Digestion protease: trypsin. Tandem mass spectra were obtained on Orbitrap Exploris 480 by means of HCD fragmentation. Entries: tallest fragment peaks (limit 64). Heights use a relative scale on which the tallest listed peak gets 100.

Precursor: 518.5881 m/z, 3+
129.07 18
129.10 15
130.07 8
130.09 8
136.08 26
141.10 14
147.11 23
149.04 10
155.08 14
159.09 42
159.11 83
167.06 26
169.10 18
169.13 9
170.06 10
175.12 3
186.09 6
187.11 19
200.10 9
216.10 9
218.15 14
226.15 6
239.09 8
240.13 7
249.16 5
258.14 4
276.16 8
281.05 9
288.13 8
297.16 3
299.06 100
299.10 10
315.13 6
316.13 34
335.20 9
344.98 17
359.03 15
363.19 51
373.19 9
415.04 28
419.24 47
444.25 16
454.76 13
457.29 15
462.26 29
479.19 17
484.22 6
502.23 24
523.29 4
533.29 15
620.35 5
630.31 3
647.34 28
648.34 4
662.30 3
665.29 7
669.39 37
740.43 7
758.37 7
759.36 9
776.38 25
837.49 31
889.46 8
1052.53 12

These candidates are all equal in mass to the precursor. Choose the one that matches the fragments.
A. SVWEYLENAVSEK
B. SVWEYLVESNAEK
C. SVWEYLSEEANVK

Option: A; peptide: SVWEYLENAVSEK. Number of matched b and y ions: 12 for A, 9 for B and 8 for C.

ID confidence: 99%
Labelled peaks:
  129.10 y1-H2O
  130.09 y1-NH3
  136.08 Y immonium
  147.11 y1
  159.09 W immonium
  159.11 a2
  169.10 b2-H2O
  186.09 int NA
  187.11 b2
  258.14 y2-H2O
  276.16 y2
  288.13 int WE-CO
  315.13 int ENA
  316.13 int WE
  363.19 y3
  373.19 b3
  444.25 y4-H2O
  462.26 y4
  479.19 int WEY
  484.22 b4-H2O
  502.23 b4
  533.29 y5
  630.31 y6-NH3
  665.29 b5
  758.37 y7-H2O
  759.36 y7-NH3
  776.38 y7
  889.46 y8
  1052.53 y9